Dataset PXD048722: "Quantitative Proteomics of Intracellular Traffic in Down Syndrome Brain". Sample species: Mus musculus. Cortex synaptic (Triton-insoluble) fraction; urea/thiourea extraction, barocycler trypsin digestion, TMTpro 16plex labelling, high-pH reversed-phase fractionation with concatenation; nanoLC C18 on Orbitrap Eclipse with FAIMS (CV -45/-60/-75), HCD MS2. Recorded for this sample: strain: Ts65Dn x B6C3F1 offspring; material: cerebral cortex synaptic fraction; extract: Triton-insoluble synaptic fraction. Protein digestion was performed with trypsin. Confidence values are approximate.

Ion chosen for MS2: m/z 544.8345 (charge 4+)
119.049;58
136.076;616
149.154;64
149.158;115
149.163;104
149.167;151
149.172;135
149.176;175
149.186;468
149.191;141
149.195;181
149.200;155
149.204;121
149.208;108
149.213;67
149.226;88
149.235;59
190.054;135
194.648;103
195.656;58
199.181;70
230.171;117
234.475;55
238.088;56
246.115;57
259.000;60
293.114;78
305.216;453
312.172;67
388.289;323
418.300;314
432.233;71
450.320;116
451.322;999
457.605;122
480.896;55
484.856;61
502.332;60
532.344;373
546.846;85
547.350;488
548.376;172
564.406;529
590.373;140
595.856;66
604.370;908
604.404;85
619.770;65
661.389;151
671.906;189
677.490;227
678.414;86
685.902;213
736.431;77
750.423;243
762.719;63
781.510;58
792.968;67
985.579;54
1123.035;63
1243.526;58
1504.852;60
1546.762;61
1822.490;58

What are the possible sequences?
[TMTpro]-LNEK[TMTpro]NYELLK[TMTpro]
Conf.: 0.99

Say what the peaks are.
immonium Y 136.076, internal YE 293.114, intact tag 305.216, b1 418.300, y1 451.322, b2 532.344, b4²⁺ 547.350, y2 564.406, b5-NH3²⁺ 595.856, b5²⁺ 604.370, b3 661.389, y3 677.490, b6²⁺ 685.902, b7²⁺ 750.423

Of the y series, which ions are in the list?
y1, y2 and y3.